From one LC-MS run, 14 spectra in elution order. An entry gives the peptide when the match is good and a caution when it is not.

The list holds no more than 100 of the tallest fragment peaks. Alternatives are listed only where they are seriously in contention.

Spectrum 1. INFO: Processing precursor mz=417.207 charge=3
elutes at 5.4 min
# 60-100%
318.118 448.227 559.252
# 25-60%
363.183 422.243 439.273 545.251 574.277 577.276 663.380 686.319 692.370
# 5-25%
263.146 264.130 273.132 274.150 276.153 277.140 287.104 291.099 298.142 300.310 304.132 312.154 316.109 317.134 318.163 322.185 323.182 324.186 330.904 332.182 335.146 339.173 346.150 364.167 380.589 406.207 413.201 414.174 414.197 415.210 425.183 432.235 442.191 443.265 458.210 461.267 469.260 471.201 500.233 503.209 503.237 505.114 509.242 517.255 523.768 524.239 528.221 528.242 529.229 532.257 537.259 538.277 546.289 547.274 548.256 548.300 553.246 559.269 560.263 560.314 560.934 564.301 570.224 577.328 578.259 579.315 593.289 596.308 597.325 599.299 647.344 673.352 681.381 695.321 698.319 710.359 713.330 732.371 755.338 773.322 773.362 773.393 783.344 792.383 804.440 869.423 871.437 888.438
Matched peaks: 335.146: y2; 448.227: y3; 577.276: y4; 363.183: b3; 574.277: b5; 673.352: b6; 317.134: y2-H2O; 318.118: y2-NH3; 559.269: y4-H2O; 773.362: y6-NH3; 869.423: y7-H2O
Call: S(-h2o)HRPNVELC(cam)R (confidence 85%); other (confidence 15%)
Elemental formula: C51H84N20O15S
Calculated mass: 1248.6146 Da

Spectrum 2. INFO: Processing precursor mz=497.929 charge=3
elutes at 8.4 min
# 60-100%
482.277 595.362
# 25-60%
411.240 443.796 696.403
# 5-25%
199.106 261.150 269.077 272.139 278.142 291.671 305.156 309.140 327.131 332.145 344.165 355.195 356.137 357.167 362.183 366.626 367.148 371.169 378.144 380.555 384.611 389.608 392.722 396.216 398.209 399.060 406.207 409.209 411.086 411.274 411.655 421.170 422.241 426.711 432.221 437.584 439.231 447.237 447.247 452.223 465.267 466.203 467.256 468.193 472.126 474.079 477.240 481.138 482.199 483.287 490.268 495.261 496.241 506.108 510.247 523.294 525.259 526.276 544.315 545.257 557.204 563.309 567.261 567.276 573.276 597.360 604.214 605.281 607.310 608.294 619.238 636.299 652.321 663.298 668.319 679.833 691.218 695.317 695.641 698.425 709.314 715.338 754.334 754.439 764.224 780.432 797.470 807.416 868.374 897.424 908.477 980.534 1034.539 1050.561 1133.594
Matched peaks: 411.240: y3; 482.277: y4; 595.362: y5; 696.403: y6; 797.470: y7; 908.477: y8; 490.268: y9^2+; 1050.561: y10; 695.317: b7; 897.424: b9; 780.432: y7-NH3; 1133.594: y11-H2O; 495.261: b5-H2O; 496.241: b5-NH3; 567.276: b6-NH3
Call: DKPTAAE(-h2o)TTLAVHR (confidence 30%); D(-h2o)KPTAAETTLAVHR (confidence 30%); DKPT(-h2o)AAETTLAVHR (confidence 25%); DKPTAAET(-h2o)TLAVHR (confidence 5%)
The doubt is over which residue is modified.

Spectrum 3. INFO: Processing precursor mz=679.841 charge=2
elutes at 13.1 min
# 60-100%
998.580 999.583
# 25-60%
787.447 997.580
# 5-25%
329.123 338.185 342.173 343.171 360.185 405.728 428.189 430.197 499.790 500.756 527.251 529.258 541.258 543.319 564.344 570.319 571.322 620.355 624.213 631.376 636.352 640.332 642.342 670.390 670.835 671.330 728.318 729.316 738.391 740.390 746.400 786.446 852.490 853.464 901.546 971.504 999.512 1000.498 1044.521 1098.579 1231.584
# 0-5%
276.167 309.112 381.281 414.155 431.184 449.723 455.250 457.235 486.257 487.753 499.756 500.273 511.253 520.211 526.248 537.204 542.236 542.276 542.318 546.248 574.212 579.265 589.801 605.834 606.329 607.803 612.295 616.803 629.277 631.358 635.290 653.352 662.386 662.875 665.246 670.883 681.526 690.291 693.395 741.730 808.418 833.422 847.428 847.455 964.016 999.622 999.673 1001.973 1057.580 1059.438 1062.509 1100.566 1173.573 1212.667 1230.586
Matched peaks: 276.167: y2; 631.376: y5; 746.400: y6; 847.455: y7; 1044.521: y9; 1173.573: y10; 1230.586: y11; 728.318: b7; 542.276: b10^2+; 500.273: y4-H2O; 670.835: parent-H2O^2+; 671.330: parent-NH3^2+
Call: KGES(-h2o)QTDIEITR (confidence 30%); KGESQT(-h2o)DIEITR (confidence 5%); other (confidence 65%)
The doubt is over which residue is modified.

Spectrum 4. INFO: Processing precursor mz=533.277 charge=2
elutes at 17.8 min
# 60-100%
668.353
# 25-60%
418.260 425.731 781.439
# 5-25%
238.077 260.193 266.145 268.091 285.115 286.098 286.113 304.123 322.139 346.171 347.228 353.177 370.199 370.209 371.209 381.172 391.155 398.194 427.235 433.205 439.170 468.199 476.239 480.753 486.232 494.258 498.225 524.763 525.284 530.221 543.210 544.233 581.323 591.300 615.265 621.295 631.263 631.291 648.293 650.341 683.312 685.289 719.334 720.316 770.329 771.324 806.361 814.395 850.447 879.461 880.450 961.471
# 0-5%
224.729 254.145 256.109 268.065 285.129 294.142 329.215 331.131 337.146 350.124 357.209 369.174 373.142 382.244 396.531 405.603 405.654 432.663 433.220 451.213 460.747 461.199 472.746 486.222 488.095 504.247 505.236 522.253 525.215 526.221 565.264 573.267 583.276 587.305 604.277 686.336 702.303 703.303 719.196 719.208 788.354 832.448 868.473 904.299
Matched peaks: 260.193: y2; 347.228: y3; 418.260: y4; 581.323: y5; 668.353: y6; 781.439: y7; 850.447: y8; 425.731: y8^2+; 285.115: b3; 398.194: b4; 648.293: b6; 719.334: b7; 806.361: b8; 329.215: y3-H2O; 650.341: y6-H2O; 832.448: y8-H2O; 961.471: y9-NH3; 480.753: y9-H2O^2+; 268.091: b3-NH3; 381.172: b4-NH3; 468.199: b5-NH3; 631.263: b6-NH3; 702.303: b7-NH3; 788.354: b8-H2O; 524.763: parent-NH3^2+; 433.205: internal-S(-h2o)LSY
Call: SQS(-h2o)LSYASLK (confidence 65%); S(-h2o)QSLSYASLK (confidence 20%); other (confidence 15%)
The doubt is over which residue is modified.

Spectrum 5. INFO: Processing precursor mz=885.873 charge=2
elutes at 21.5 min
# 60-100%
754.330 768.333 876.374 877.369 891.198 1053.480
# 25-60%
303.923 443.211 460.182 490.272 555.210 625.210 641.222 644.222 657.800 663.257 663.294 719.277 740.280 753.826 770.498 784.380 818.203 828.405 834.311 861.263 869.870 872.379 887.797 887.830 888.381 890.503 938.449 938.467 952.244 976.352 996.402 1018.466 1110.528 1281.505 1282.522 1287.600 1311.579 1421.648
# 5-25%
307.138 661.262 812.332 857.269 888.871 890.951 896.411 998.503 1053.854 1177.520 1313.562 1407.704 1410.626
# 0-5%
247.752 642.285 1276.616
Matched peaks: 490.272: y4; 938.449: y8; 1053.480: y9; 1110.528: y10; 1311.579: y12; 1410.626: y13; 460.182: b4; 661.262: b6; 1281.505: b12; 754.330: y14-NH3^2+; 644.222: b6-NH3; 877.369: parent-NH3^2+
Call: N(deam)MNVNSGDGIDYSQQK (confidence 40%); NMN(deam)VNSGDGIDYSQQK (confidence 20%); other (confidence 40%)
The doubt is over which residue is modified.

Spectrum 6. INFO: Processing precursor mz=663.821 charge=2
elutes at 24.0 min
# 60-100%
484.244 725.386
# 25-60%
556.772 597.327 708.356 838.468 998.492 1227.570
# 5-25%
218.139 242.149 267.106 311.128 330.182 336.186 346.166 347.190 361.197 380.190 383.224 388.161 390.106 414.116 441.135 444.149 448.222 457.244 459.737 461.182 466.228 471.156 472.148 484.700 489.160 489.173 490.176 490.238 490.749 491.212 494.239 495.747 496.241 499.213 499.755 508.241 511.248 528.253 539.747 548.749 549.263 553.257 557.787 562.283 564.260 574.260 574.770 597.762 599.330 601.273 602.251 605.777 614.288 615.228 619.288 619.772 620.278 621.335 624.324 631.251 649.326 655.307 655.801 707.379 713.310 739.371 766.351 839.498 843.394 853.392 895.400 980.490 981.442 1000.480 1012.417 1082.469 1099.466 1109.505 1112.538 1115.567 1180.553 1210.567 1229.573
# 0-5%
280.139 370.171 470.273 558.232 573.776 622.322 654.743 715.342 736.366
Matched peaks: 347.190: y3; 484.244: y4; 597.327: y5; 725.386: y6; 838.468: y7; 998.492: y8; 499.755: y8^2+; 1112.538: y9; 556.772: y9^2+; 1227.570: y10; 614.288: y10^2+; 489.173: b4; 602.251: b5; 843.394: b7; 1109.505: b9; 1180.553: b10; 466.228: y4-H2O; 707.379: y6-H2O; 708.356: y6-NH3; 980.490: y8-H2O; 490.749: y8-H2O^2+; 605.777: y10-NH3^2+; 311.128: b3-H2O; 471.156: b4-H2O; 472.148: b4-NH3; 574.260: a5; 655.307: parent-NH3^2+; 242.149: internal-LQ; 267.106: internal-HE; 380.190: internal-LHE; 388.161: internal-NC(cam)L; 390.106: internal-DNC(cam)
Call: VDNC(cam)LQLHEAK (confidence 99%)
Elemental formula: C55H91N17O19S
Calculated mass: 1325.6398 Da

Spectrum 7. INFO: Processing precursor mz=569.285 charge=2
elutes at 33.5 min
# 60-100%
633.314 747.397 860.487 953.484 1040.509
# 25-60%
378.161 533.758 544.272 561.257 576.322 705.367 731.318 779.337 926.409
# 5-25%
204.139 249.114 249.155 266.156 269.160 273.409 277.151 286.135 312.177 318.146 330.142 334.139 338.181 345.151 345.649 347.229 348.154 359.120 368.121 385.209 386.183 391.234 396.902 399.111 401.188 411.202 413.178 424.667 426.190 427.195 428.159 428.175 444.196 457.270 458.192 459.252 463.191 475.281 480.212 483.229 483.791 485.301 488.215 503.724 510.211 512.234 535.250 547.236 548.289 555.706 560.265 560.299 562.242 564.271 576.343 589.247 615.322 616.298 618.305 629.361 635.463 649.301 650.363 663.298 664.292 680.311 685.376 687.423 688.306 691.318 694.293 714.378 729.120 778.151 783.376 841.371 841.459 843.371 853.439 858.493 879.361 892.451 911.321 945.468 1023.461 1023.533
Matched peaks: 347.229: y3; 475.281: y4; 576.322: y5; 705.367: y6; 953.484: y8; 1040.509: y9; 286.135: b3; 562.242: b5; 663.298: b6; 457.270: y4-H2O
Call: PSTFETQSIK (confidence 70%); PSTFETQSLK (confidence 15%); other (confidence 15%)
The I/L forms fit the peaks equally well.

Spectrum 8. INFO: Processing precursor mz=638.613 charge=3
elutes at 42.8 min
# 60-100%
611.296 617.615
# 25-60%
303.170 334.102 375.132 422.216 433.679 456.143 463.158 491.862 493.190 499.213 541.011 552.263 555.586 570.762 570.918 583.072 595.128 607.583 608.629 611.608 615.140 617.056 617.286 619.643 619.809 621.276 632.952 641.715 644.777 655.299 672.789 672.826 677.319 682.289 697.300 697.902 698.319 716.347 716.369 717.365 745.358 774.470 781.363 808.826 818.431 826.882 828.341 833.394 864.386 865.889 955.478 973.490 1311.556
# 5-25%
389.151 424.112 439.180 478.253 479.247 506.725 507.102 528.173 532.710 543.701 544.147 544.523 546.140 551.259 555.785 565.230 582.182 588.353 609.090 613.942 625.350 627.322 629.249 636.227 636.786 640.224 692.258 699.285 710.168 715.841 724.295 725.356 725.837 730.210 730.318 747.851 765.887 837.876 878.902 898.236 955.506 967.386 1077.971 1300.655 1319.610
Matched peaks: 422.216: y4; 716.369: y6; 973.490: y9; 555.785: y10^2+; 611.296: y11^2+; 725.356: y13^2+; 864.386: y15^2+; 334.102: b3; 552.263: y5-NH3; 955.478: y9-H2O; 478.253: y9-H2O^2+; 716.347: y13-H2O^2+; 617.286: parent-CH4SO^3+; 632.952: parent-NH3^3+
Call: GEM(ox)MDLQ(-nh3)HGSLFFSTSK (confidence 60%); GEMM(ox)DLQ(-nh3)HGSLFFSTSK (confidence 10%); other (confidence 30%)
The doubt is over which residue is modified.

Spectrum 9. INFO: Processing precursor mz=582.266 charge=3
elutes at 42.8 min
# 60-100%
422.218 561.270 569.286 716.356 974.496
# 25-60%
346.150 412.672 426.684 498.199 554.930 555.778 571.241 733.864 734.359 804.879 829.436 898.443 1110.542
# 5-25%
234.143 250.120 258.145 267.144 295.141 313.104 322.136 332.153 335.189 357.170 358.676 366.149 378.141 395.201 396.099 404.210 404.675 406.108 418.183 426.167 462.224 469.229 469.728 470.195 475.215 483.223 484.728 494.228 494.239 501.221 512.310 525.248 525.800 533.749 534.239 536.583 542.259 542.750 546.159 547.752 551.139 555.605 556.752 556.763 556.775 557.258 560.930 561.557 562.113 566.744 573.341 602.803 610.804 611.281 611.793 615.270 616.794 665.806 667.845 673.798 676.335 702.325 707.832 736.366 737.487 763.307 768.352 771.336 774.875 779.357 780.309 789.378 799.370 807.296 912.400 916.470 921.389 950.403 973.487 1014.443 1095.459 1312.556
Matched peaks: 234.143: y2; 335.189: y3; 422.218: y4; 569.286: y5; 716.356: y6; 358.676: y6^2+; 829.436: y7; 916.470: y8; 973.487: y9; 1110.542: y10; 555.778: y10^2+; 733.864: y13^2+; 799.370: y14^2+; 404.210: y4-H2O; 610.804: y11-H2O^2+; 378.141: b6-NH3^2+; 395.201: internal-HGSL; 483.223: internal-FFST; 494.228: internal-DLQH; 734.359: y13^2+ iso1
Call: M(ox)MDLQHGSLFFSTSK (confidence 60%); MM(ox)DLQHGSLFFSTSK (confidence 35%)
The doubt is over which residue is modified.

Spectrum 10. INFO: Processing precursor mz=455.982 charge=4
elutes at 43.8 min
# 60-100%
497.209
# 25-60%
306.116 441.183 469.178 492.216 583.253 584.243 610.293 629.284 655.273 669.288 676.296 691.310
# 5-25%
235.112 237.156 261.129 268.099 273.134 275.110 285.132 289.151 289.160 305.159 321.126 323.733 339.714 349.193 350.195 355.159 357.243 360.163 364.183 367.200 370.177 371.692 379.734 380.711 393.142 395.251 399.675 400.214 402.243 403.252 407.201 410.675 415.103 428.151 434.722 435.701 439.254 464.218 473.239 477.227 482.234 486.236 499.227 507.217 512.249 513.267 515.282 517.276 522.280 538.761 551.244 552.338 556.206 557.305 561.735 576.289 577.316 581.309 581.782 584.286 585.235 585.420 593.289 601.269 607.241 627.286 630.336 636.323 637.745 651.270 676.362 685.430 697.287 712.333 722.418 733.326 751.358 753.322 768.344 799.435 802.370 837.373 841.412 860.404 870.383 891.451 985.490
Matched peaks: nothing assigned
Call: not identified

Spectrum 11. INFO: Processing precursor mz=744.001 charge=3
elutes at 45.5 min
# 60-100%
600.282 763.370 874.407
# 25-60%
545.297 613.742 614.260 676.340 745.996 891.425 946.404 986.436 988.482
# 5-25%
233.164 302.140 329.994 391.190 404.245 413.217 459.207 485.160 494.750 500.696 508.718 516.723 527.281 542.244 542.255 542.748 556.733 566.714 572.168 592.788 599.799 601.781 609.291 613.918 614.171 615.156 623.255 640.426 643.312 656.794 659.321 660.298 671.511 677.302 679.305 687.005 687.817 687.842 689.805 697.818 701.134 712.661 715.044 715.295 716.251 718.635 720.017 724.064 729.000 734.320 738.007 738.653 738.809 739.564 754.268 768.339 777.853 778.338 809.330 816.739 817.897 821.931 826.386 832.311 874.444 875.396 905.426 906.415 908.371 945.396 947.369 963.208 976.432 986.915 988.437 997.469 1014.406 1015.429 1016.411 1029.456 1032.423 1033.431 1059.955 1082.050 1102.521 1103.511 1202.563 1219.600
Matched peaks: 545.297: y4; 676.340: y5; 763.370: y6; 891.425: y7; 599.799: y10^2+; 643.312: y11^2+; 905.426: y16^2+; 832.311: b7; 945.396: b8; 1032.423: b9; 516.723: b9^2+; 613.742: b11^2+; 734.320: b13^2+; 777.853: b14^2+; 527.281: y4-H2O; 659.321: y5-NH3; 874.407: y7-NH3; 542.255: y9-H2O^2+; 542.748: y9-NH3^2+; 976.432: y17-H2O^2+; 1014.406: b9-H2O; 233.164: a2; 738.007: parent-H2O^3+; 1033.431: b9 iso1
Call: IFC(cam)C(cam)HGGLSPD(-h2o)LQSMEQIR (confidence 35%); other (confidence 65%)

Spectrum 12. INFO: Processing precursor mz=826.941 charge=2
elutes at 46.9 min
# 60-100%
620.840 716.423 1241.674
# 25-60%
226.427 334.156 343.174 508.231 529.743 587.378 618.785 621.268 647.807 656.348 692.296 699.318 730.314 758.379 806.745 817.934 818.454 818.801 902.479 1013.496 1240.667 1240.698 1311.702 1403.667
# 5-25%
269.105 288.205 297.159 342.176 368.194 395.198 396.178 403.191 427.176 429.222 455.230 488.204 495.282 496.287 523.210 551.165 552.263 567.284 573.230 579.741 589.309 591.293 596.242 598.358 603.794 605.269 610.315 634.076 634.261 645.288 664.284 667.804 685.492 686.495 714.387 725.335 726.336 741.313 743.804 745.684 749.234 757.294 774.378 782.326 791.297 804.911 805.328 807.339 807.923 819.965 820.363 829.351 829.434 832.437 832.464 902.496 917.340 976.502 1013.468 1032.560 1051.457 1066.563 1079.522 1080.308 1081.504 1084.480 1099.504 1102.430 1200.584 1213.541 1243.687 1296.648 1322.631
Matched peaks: 288.205: y2; 587.378: y5; 716.423: y6; 902.496: y8; 1240.698: y11; 620.840: y11^2+; 1311.702: y12; 342.176: b3; 395.198: b4-H2O; 396.178: b4-NH3; 817.934: parent-H2O^2+; 818.454: parent-NH3^2+
Call: QNVAPLQAN(deam)EVSILR (confidence 30%); other (confidence 70%)

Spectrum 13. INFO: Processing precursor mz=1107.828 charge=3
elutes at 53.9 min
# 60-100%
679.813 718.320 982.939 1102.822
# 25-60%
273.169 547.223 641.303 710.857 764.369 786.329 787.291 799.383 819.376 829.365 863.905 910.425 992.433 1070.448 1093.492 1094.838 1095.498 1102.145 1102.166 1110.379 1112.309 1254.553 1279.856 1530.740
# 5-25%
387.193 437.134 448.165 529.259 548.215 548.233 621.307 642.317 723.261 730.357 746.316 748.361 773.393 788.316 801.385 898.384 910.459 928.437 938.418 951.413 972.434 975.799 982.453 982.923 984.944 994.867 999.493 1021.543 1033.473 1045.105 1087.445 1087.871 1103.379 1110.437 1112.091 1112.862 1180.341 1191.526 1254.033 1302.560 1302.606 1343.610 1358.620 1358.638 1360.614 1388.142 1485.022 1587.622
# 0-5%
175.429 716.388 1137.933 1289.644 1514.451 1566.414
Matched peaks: 387.193: y3; 547.223: y4; 718.320: y5; 1358.638: y11; 679.813: y11^2+; 829.365: b7; 928.437: b8; 999.493: b9; 621.307: b11^2+; 764.369: b14^2+; 982.453: b17^2+; 1302.606: b23^2+; 1388.142: b24^2+; 799.383: y6-H2O; 910.425: b8-H2O; 801.385: a7; 1102.166: parent-NH3^3+; 641.303: internal-PANQMV
Call: AYHEQLSVAEITNAC(cam)FEPANQMVK(carb)C(cam)DPR (confidence 40%); other (confidence 60%)

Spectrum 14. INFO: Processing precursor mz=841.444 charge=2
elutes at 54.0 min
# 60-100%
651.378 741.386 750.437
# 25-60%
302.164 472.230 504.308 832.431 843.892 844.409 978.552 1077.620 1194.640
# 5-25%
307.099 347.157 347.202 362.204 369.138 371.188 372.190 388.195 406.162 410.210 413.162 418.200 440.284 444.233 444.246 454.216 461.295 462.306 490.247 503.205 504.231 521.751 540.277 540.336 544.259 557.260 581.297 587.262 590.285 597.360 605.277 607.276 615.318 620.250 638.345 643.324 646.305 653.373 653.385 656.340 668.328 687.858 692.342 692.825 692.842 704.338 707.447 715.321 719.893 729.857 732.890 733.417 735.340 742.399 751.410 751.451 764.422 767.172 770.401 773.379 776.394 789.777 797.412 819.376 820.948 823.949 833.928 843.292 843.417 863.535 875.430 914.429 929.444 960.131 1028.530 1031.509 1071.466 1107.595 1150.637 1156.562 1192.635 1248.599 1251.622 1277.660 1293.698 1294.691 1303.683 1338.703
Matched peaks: 504.308: y4; 651.378: y5; 750.437: y6; 863.535: y7; 978.552: y8; 1077.620: y9; 1192.635: y10; 1293.698: y11; 741.386: y13^2+; 302.164: b3; 490.247: b5; 605.277: b6; 704.338: b7; 819.376: b8; 1031.509: b10; 733.417: y6-NH3; 638.345: y11-H2O^2+; 732.890: y13-NH3^2+; 371.188: b4-H2O; 472.230: b5-H2O; 587.262: b6-H2O; 914.429: b9-H2O; 832.431: parent-H2O^2+
Call: TVTSTDVDIVFSK(carb)VK (confidence 85%); other (confidence 15%)
Elemental formula: C74H124N18O26
Calculated mass: 1680.8934 Da

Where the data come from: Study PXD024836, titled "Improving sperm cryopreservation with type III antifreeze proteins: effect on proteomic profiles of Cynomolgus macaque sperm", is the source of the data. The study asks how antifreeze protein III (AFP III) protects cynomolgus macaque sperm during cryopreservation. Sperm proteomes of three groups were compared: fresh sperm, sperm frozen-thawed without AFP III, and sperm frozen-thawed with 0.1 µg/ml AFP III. Sample details: organism: Macaca fascicularis; material: sperm. Proteolysis was carried out with trypsin. Measurements were performed with timsTOF Pro as the instrument.